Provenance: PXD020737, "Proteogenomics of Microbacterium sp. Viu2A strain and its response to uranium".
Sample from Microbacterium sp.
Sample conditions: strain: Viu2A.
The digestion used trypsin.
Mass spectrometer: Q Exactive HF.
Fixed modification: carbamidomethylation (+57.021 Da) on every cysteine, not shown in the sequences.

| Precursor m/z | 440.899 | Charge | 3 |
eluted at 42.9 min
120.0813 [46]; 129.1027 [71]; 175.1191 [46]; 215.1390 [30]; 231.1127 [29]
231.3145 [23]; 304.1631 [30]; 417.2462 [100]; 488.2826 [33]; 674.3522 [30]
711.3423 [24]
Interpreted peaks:
175.12,y1 +R
304.16,y2 +E
417.25,y3 +L
488.28,y4 +A
674.35,y6 +DA
120.08,imm F
Match: EFIEKDAALER (firm, 99%)
Mods: none | Elemental formula: C58H93N15O20 | Monoisotopic mass: 1319.6721 Da | Intensity explained: 61% | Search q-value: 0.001 | Measured neutral mass: 1319.675 Da